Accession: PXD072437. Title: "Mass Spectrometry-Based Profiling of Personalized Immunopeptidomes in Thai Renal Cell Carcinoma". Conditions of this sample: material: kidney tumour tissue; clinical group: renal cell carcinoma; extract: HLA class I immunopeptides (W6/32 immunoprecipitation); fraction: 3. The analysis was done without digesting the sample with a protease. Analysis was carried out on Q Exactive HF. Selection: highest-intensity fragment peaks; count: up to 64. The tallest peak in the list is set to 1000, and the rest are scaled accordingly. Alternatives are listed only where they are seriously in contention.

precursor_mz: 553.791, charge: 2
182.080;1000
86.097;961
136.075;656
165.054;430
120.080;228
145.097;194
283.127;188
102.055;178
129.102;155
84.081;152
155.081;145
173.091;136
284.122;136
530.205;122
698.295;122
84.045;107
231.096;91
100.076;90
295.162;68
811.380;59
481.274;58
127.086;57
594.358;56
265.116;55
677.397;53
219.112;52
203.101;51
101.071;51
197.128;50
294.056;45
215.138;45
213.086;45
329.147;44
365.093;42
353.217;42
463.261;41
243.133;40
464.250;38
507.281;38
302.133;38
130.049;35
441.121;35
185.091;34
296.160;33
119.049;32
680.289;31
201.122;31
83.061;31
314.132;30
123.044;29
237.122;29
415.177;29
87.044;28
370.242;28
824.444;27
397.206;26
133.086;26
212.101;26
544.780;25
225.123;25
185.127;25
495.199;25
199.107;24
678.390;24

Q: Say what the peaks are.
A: 84.045: a1, 84.081: K-NH3 immonium, 86.097: L/I immonium, 101.071: Q immonium, 102.055: E immonium, 136.075: Y immonium, 182.080: y1, 197.128: a2, 203.101: internal-TE-CO, 213.086: internal-TE-H2O, 215.138: internal-LT, 225.123: b2, 231.096: internal-TE, 265.116: y2-H2O, 283.127: y2, 353.217: b3, 370.242: internal-LKQ, 464.250: b4-NH3, 481.274: b4, 495.199: y4-H2O, 544.780: p-H2O^2+, 594.358: b5, 677.397: b6-H2O, 678.390: b6-H2O 13C, 824.444: b7

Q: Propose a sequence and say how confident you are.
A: (pyro)-QLKQLTETY (0.99)

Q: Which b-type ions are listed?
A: b2, b3, b4, b5 and b7.